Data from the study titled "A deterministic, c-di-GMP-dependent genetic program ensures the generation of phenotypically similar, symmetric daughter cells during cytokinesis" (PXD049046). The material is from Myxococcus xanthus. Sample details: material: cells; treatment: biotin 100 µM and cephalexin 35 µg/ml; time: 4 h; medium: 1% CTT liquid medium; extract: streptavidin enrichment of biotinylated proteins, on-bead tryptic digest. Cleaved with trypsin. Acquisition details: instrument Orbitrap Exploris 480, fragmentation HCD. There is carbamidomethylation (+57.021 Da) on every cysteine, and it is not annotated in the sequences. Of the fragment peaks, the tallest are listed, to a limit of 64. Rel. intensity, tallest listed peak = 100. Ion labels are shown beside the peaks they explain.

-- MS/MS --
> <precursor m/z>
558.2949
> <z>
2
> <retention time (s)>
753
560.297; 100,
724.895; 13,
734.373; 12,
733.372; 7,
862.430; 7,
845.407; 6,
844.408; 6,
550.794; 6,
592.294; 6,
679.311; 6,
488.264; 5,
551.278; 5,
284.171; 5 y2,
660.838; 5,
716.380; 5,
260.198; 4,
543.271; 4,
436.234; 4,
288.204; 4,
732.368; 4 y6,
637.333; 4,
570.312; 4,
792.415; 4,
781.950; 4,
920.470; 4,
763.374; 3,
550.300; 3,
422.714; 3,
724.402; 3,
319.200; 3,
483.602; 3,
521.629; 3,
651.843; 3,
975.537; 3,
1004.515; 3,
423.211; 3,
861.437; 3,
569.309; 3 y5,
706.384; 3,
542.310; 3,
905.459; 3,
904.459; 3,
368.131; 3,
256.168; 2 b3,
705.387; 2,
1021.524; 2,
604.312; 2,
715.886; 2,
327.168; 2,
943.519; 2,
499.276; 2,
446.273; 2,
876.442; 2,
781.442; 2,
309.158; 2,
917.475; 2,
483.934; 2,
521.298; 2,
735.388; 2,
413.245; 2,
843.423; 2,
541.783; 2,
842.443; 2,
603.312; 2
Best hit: AAIQYAVDHK - 0.90
Modified residues: none
Monoisotopic mass: 1114.5771 Da
Error: -1.7 ppm
Intensity explained: 4%
Precursor neutral mass: 1114.575 Da
Stretches of unproven order: A1-I3, A6-D8, H9-K10